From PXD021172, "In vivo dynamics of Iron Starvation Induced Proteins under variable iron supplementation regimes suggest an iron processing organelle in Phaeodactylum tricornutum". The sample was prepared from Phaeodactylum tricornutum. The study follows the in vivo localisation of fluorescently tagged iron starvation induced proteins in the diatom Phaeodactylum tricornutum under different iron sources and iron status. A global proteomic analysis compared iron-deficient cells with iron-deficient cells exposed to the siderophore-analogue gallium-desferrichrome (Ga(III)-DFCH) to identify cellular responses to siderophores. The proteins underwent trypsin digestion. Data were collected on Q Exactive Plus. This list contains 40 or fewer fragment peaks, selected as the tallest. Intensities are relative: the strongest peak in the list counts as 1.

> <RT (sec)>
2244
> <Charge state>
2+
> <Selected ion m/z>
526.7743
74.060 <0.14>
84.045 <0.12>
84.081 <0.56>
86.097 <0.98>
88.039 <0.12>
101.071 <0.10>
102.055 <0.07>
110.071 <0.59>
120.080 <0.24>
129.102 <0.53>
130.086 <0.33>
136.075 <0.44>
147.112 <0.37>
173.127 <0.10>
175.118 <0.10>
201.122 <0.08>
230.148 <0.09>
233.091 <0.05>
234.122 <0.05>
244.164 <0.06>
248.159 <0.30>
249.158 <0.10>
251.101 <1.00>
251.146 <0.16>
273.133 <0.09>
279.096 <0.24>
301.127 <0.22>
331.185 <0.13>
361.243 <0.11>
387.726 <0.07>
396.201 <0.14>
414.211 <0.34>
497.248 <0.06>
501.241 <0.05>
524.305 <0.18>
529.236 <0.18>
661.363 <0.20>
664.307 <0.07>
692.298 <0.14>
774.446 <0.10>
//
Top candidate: DYLHYITK (prob. 99%)
Modified residues: none; Chemical formula: C50H73N11O14; Monoisotopic mass: 1051.5338 Da; Precursor error: +0.2 ppm; Cleavages seen: 6 of 7; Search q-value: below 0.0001; Protein match: Small ribosomal subunit protein uS17 N-terminal domain-containing protein (PHATRDRAFT_28562, B7G2U6); Taxon: Phaeodactylum tricornutum
Peak labels: [(74.060, "immonium T"), (84.081, "immonium K-NH3"), (86.097, "immonium L/I"), (88.039, "a1"), (110.071, "immonium H"), (129.102, "y1-H2O"), (130.086, "y1-NH3"), (136.075, "immonium Y"), (147.112, "y1"), (230.148, "y2-H2O"), (248.159, "y2"), (251.101, "a2"), (273.133, "internal HY-CO"), (279.096, "b2"), (301.127, "internal HY"), (331.185, "y5++"), (361.243, "y3"), (387.726, "y6++"), (414.211, "internal YLH"), (501.241, "a4"), (524.305, "y4"), (529.236, "b4"), (661.363, "y5"), (664.307, "a5"), (692.298, "b5"), (774.446, "y6")]